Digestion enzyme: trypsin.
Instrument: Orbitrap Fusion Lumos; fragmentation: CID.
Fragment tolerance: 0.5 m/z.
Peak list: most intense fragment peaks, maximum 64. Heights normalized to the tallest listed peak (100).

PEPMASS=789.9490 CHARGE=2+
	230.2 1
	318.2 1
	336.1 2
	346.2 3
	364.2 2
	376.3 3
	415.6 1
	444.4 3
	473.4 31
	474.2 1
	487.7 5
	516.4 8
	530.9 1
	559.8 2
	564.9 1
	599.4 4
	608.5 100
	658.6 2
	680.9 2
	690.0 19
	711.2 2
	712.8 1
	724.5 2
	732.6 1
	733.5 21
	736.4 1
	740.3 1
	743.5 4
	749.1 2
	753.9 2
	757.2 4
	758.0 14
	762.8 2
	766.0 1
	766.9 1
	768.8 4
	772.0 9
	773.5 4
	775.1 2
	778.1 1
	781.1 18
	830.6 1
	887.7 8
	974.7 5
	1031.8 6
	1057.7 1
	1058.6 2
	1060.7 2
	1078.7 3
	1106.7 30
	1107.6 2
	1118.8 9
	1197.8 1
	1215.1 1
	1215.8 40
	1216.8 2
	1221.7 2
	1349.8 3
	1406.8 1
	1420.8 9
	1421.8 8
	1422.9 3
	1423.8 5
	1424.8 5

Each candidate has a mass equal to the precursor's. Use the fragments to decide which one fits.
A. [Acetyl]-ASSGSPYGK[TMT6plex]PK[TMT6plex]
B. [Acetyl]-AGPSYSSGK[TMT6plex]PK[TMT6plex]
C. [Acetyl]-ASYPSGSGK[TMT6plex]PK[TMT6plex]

[Acetyl]-ASYPSGSGK[TMT6plex]PK[TMT6plex], listed as C.

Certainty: confident, 99%
Identified fragments: 376.3 y1+; 473.4 y2+; 887.7 y4+; 974.7 y5+; 1031.8 y6+; 516.4 y6++; 1118.8 y7+; 559.8 y7++; 1215.8 y8+; 608.5 y8++; 690.0 y9++; 733.5 y10++; 1106.7 b9+; 724.5 y10-H2O++; 346.2 b3-H2O+; 1078.7 a9+; 781.1 parent-H2O++; 474.2 y2+ iso1; 1107.6 b9+ iso1; 1216.8 y8+ iso1